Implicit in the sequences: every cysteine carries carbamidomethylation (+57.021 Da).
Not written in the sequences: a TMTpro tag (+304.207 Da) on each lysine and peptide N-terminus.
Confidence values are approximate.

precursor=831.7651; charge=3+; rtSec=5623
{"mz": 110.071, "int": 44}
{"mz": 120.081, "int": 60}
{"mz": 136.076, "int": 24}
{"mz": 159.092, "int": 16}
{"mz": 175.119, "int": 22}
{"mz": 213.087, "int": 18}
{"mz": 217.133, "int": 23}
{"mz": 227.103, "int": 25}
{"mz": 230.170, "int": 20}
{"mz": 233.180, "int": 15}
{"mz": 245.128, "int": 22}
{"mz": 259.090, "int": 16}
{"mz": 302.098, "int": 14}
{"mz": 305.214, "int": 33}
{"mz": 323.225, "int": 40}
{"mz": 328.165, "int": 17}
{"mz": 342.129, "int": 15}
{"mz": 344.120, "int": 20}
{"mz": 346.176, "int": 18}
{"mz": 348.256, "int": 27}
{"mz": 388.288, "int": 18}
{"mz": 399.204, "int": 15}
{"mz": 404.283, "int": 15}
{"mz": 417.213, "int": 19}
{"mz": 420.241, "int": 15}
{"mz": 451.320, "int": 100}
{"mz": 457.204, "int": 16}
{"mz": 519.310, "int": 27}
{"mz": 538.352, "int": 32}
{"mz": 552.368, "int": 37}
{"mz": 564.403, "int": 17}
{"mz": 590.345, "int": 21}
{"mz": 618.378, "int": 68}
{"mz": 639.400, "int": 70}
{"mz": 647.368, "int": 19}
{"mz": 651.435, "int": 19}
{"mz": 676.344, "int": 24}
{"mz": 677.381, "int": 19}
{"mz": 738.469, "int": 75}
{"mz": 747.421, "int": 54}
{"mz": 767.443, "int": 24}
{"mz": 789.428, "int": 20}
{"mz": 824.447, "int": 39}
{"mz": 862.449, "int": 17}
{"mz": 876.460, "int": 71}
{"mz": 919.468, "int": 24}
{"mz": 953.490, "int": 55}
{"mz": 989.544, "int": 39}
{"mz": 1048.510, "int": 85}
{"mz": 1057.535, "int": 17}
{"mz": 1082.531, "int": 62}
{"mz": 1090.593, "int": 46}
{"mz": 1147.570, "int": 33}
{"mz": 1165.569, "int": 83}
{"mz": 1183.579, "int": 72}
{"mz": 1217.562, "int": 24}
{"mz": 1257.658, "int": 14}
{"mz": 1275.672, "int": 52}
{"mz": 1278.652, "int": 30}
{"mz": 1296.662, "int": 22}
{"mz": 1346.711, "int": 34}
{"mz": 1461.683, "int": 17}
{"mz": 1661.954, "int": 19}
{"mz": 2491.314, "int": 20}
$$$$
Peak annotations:
ion	m/z
y1	175.12
int(EN(deam)G)	302.10
tag ion	305.21
b1	420.24
b2	519.31
b3	618.38
y5	676.34
b4	747.42
y6	789.43
b5	862.45
y7	876.46
b6	919.47
y8	989.54
b7	1048.51
y9	1090.59
b8	1147.57
y11-18	1257.66
y11	1275.67
y12	1346.71
Sequences that fit:
#1 DVVEN(deam)GEVAGQTLSLMEQLR (firm)
Explained intensity: 33% | Bonds covered: 15 of 19 | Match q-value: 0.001 | Measured neutral mass: 2492.273 Da

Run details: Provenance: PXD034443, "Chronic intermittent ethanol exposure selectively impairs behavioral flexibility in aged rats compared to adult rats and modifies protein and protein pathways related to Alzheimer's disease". The sample originates from Rattus norvegicus. Experimental condition: material: hippocampus; time: aged (70 weeks old at start); tmt mix: ethanol gavage and water gavage rats; fraction: 16. The sample was digested using trypsin. Spectra from Q Exactive HF.